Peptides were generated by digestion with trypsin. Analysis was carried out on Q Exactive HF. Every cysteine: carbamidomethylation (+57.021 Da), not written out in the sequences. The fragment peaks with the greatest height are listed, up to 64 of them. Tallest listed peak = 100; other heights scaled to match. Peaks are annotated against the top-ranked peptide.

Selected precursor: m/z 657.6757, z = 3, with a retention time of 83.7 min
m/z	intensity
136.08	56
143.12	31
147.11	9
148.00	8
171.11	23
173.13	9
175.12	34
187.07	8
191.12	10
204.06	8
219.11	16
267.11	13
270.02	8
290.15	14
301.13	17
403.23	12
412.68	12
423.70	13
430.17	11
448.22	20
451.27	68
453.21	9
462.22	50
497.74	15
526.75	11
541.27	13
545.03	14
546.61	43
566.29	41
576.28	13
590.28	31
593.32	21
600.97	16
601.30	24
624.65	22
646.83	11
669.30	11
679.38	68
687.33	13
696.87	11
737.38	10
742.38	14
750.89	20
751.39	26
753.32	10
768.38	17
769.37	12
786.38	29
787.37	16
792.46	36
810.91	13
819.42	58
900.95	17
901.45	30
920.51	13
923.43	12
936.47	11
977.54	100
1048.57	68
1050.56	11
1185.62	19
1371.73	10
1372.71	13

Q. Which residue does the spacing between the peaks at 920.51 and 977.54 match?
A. Here the gap is 57.03, a match for glycine (G) with its residue mass of 57.02.

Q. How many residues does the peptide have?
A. The peptide has 17 residues.

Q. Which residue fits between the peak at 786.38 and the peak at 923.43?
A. The step is 137.05; histidine (H) has residue mass 137.06 and matches it.

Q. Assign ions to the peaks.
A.
* 136.08 = imm. Y
* 143.12 = a2
* 171.11 = b2
* 175.12 = y1
* 267.11 = internal HE
* 301.13 = internal YH
* 451.27 = y3
* 453.21 = internal HESV
* 462.22 = b8^2+
* 497.74 = b9^2+
* 546.61 = y14^3+
* 566.29 = y4
* 590.28 = b11^2+
* 593.32 = y10^2+
* 600.97 = y15^3+
* 601.30 = y15^3+ isotope
* 624.65 = y16^3+
* 646.83 = b12^2+
* 669.30 = b6-H2O
* 679.38 = y5
* 742.38 = y13-NH3^2+
* 750.89 = y13^2+
* 751.39 = y13^2+ isotope
* 768.38 = b7-H2O
* 786.38 = b7
* 792.46 = y6
* 810.91 = y14-NH3^2+
* 819.42 = y14^2+
* 900.95 = y15^2+
* 901.45 = y15^2+ isotope
* 920.51 = y7
* 923.43 = b8
* 936.47 = y16^2+
* 977.54 = y8
* 1048.57 = y9
* 1185.62 = y10
* 1371.73 = y12

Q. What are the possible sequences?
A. VAYHESVHAGQLLDYLR (0.99)